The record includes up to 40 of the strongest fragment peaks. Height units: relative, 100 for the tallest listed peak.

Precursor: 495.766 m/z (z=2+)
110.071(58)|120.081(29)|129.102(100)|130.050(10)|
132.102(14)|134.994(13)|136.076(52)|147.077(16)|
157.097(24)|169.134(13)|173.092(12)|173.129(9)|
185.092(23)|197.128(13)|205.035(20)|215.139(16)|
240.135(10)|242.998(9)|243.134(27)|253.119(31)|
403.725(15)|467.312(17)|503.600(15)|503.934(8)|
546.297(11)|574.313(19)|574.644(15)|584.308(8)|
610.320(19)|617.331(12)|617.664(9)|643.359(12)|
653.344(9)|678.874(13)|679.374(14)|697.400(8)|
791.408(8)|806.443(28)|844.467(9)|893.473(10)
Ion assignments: 610.320 [y5], 806.443 [y7 +PV], 403.725 [y7^2], 893.473 [y8 +S], 185.092 [b2 +PS], 157.097 [a2], 136.076 [imm Y]
Best candidate: PSPVTAQKY
Posterior probability: 0.90
Modifications: none
Share of listed intensity explained: 22%
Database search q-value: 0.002
From protein: Elongation factor 2 (EEF2, P13639)
Position in protein: 359-367
Species: Homo sapiens
Order not shown by the fragments: P3-V4, T5-Y9

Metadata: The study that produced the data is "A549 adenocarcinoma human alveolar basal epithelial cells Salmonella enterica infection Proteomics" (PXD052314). The study's record names Escherichia coli and Homo sapiens. Experimental condition: strain: A549; material: cells. Protease: none. Instrument used: Orbitrap Exploris 480. Fragmentation used: HCD.